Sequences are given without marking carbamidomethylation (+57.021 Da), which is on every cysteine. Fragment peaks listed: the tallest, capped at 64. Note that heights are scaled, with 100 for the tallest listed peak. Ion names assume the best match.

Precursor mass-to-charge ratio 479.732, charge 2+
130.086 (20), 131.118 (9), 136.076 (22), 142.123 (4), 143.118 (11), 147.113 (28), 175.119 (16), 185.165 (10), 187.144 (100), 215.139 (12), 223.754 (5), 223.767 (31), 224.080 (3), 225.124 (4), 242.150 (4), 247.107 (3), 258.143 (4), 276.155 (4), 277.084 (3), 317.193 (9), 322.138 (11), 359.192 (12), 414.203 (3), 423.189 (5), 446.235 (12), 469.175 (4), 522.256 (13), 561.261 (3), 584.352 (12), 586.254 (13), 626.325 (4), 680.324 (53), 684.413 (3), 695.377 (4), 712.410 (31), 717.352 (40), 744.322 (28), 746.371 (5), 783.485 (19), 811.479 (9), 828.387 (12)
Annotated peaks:
y1+: 147.113
y2+: 276.155
y3+: 423.189
y4+: 586.254
y6+: 744.322
b2+: 215.139
y1-NH3+: 130.086
y2-H2O+: 258.143
y3-CH4SO+: 359.192
y4-CH4SO+: 522.256
y6-CH4SO+: 680.324
a2+: 187.144
int SAY: 322.138
int SAYM[Oxidation]: 469.175
imm. Y: 136.076
Matches:
#1 TLSAYM[Oxidation]EK (confident)
Elemental formula: C41H67N9O15S
Calculated mass: 957.4477 Da
Bond coverage: 5 of 7
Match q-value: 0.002
Stretches of unproven order: T1-L2, S3-A4

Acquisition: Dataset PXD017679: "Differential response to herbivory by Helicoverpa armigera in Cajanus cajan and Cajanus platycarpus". The sample under study is from Cajanus cajan. Sample conditions: material: leaf. Peptides were produced with trypsin as the protease. Instrument = Q Exactive HF.